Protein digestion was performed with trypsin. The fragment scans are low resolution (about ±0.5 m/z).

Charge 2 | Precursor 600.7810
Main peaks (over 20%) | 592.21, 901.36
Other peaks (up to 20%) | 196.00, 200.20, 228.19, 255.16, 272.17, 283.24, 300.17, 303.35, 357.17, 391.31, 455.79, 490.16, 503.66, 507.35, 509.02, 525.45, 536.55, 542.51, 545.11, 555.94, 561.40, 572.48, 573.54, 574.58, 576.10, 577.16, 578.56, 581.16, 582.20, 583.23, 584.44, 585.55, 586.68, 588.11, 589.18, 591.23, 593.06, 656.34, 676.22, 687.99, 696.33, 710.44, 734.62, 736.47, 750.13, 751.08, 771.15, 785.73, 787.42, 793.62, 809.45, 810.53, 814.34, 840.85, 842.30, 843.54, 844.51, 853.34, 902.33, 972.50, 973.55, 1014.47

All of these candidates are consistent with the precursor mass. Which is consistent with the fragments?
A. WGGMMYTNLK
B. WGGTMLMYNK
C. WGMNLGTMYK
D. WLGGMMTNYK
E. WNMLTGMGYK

Best fit: D
b and y ions that find a matching peak: 2 for A, 2 for B, 5 for C, 11 for D and 4 for E.

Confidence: confident
Peak labels:
272.17 a2
300.17 b2
357.17 b3
525.45 y4
545.11 b5
592.21 p-H2O^2+
656.34 y5
676.22 b6
787.42 y6
844.51 y7
901.36 y8
902.33 y8 13C
1014.47 y9